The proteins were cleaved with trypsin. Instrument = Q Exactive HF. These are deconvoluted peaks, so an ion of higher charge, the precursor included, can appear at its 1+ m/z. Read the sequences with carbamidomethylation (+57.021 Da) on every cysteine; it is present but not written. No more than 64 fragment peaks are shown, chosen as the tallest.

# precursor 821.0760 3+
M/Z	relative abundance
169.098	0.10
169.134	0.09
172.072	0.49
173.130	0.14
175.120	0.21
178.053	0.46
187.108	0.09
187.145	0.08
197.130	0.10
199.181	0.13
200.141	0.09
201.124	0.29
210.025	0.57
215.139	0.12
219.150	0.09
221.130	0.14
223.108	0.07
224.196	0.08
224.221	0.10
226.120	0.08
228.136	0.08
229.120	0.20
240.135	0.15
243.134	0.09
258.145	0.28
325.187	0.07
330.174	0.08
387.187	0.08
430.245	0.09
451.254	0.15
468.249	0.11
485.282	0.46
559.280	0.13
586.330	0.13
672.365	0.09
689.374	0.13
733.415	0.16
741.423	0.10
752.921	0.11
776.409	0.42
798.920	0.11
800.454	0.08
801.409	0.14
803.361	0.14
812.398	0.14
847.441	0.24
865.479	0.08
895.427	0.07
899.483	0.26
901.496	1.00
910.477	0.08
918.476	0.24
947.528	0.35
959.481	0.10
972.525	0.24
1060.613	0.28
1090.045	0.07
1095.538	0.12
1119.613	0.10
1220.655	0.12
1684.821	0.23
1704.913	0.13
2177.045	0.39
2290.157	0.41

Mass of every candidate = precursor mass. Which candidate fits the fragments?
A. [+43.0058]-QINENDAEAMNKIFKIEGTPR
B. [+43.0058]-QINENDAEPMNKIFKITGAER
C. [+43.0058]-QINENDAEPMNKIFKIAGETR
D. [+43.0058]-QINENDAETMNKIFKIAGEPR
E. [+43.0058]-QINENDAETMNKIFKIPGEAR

The answer is A. Matching the b and y ions to the spectrum gives 15 for A, 7 for B, 7 for C, 8 for D and 7 for E.

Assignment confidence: 85%
Ions assigned:
mz,ion
175.120,y1
430.245,y4
559.280,y5
672.365,y6
800.454,y7
947.528,y8
1060.613,y9
752.921,y13++
1704.913,y15
910.477,y16++
2177.045,y19
2290.157,y20
172.072,b1
895.427,b15++
1095.538,b19++